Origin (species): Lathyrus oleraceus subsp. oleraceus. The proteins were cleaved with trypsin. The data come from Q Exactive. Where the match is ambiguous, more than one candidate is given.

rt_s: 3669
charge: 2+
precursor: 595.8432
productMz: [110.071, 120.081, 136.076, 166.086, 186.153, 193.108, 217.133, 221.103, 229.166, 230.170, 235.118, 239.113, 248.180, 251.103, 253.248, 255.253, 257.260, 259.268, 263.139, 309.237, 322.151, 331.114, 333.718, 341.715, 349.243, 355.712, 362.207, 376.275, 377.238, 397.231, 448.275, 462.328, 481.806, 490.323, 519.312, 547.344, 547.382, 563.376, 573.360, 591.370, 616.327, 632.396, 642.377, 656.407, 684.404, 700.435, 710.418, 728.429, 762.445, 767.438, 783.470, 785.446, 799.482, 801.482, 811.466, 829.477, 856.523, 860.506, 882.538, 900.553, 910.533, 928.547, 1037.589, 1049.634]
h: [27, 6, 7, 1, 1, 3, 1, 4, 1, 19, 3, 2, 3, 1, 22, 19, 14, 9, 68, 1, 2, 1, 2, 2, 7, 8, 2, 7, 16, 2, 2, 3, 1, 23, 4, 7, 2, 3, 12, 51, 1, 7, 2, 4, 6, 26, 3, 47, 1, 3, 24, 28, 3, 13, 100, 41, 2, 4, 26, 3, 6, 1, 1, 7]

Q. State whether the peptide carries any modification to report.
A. Yes, as follows: a TMT 6/10/11-plex tag on the N-terminus.

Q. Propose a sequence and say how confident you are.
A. [+229.1629]-FITHTVPF (99%)

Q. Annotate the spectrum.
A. {"811.466": "b5-H2O", "263.139": "y2", "591.370": "b3", "728.429": "b4", "829.477": "b5", "110.071": "imm H", "700.435": "a4", "490.323": "b2", "230.170": "intact tag", "377.238": "b1", "801.482": "a5", "573.360": "b3-H2O", "355.712": "b4-H2O²⁺", "349.243": "a1", "910.533": "b6-H2O", "120.081": "imm F", "221.103": "internal-TH-H2O", "710.418": "b4-H2O", "462.328": "a2", "900.553": "a6", "563.376": "a3", "239.113": "internal-TH", "362.207": "y3", "928.547": "b6", "166.086": "y1"}

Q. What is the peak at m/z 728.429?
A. The ion at m/z 728.429 is b4, corresponding to the first 4 residues (FITH), charge 1+.

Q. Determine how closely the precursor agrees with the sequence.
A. The expected m/z is 595.8422, making the error +1.7 ppm.

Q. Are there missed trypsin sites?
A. It has none.

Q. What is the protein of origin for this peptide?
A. Alcohol dehydrogenase 1 (P12886, Pisum sativum), residues 349 to 356; the same sequence is also encoded elsewhere (other genes: 6).